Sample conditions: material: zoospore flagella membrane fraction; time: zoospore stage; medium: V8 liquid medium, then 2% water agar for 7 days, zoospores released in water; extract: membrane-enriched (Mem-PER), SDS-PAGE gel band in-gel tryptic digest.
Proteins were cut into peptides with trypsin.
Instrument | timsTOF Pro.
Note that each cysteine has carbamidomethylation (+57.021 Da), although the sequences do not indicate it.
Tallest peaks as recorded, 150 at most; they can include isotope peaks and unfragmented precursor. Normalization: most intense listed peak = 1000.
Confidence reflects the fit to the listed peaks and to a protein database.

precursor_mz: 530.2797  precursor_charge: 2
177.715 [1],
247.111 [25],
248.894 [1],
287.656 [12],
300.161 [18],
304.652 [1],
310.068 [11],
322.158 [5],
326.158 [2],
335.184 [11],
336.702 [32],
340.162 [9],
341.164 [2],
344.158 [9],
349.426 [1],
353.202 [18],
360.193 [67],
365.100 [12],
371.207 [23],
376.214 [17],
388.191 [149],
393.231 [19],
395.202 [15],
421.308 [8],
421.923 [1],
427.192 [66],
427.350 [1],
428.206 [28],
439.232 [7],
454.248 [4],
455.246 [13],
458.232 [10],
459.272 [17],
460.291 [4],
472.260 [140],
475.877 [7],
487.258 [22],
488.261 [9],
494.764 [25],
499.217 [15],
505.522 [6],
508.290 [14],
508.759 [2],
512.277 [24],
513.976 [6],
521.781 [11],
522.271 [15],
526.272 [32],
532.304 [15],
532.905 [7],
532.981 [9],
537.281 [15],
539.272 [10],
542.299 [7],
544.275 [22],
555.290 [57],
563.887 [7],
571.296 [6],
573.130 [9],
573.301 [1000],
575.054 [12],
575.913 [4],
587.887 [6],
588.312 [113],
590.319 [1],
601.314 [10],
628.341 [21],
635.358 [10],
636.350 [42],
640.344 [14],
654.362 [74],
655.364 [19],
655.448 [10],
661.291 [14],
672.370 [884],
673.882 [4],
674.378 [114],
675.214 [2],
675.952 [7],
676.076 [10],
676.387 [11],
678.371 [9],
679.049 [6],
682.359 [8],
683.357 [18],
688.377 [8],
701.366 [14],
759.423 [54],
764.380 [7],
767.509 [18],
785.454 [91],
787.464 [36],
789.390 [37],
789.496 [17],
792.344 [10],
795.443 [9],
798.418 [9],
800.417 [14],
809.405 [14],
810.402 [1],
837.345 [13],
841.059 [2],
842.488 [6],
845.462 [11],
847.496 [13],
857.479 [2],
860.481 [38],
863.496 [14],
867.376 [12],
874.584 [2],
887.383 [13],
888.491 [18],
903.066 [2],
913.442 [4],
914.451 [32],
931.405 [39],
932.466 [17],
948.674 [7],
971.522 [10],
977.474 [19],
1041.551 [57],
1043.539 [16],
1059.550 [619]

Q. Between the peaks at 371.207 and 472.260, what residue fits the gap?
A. The gap is 101.053, which matches threonine (T), residue mass 101.048.

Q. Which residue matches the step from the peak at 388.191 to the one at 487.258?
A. The step is 99.067; valine (V) has residue mass 99.068 and matches it.

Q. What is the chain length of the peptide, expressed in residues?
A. It contains 9 residues.

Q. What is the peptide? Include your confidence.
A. [-17.0265]-QYIVTTHSK - 99%

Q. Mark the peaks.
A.
573.30  y5
672.37  y6
1059.55  prec
388.19  b3
472.26  y4
588.31  b5
785.45  y7
654.36  y6-H2O
360.19  a3
555.29  y5-H2O
247.11  a2
371.21  y3
487.26  b4
655.36  y6-H2O isotope
393.23  y7++
353.20  y3-H2O
340.16  internal TTH
488.26  b4 isotope
439.23  internal VTTH
913.44  b8
454.25  y4-H2O
341.16  internal TTH isotope

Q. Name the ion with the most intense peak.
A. At m/z 573.301 the ion is y5, which denotes the last 5 residues (TTHSK), charge 1+.